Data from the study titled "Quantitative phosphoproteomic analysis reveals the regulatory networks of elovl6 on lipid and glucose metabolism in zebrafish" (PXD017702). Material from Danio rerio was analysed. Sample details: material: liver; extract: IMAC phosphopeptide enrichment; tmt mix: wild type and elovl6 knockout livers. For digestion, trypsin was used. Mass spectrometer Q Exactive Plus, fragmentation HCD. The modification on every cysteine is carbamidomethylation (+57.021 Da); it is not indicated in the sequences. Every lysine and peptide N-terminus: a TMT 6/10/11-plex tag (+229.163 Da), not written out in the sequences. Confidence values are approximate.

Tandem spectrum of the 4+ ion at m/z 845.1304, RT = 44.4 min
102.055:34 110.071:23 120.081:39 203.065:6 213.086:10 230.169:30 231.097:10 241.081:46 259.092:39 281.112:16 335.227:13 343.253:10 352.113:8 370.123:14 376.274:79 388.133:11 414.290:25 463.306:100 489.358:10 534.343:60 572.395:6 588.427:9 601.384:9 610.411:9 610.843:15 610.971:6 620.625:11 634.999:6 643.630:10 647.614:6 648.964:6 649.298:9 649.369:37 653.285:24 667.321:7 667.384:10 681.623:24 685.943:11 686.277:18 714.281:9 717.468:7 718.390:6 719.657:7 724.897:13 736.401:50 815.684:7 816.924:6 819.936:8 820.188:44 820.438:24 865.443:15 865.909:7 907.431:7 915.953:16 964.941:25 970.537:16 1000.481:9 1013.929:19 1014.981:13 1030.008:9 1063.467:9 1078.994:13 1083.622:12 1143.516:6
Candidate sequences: {"LAPVSSADLHIDS[Phospho]DT[Phospho]DVEEEESDASK": 0.99}
PTMs: phosphorylation on S13 and phosphorylation on T15 | Monoisotopic mass: 3376.4890 Da | Precursor mass error: +1.0 ppm | Bond coverage: 17 of 25 | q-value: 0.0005 | From protein: Mediator of DNA damage checkpoint protein 1 (mdc1, A0A8N7T6W3) | Residues: 440-465 | Protein's organism: Danio rerio | Neutral mass: 3376.492 Da | Residues the ladder does not order: P3-V4, S5-D8, S13-D14, T15-D16
Peak identities:
102.055 34 imm(E)
110.071 23 imm(H)
120.081 39 unknown
203.065 6 int(SD)
213.086 10 unknown
230.169 30 whole tag
231.097 10 int(EE-CO)
241.081 46 int(EE-H2O)
259.092 39 int(EE)
281.112 16 unknown
335.227 13 unknown
343.253 10 b1
352.113 8 unknown
370.123 14 int(EEE-H2O)
376.274 79 y1
388.133 11 int(EEE)
414.290 25 b2
463.306 100 y2
489.358 10 unknown
534.343 60 y3
572.395 6 unknown
588.427 9 unknown
601.384 9 unknown
610.411 9 b4
610.843 15 b10++
610.971 6 unknown
620.625 11 unknown
634.999 6 unknown
643.630 10 unknown
647.614 6 unknown
648.964 6 unknown
649.298 9 unknown
649.369 37 y4
653.285 24 unknown
667.321 7 y10-H2O++
667.384 10 b11++
681.623 24 unknown
685.943 11 unknown
686.277 18 unknown
714.281 9 unknown
717.468 7 unknown
718.390 6 y5-H2O
719.657 7 unknown
724.897 13 b12++
736.401 50 y5
815.684 7 unknown
816.924 6 b14-H3PO4++
819.936 8 unknown
820.188 44 unknown
820.438 24 unknown
865.443 15 y6
865.909 7 b14++
907.431 7 b15-H3PO4++
915.953 16 unknown
964.941 25 b16-H3PO4++
970.537 16 b8
1000.481 9 unknown
1013.929 19 b16++
1014.981 13 unknown
1030.008 9 unknown
1063.467 9 b17++
1078.994 13 b18-H3PO4++
1083.622 12 b9
1143.516 6 b19-H3PO4++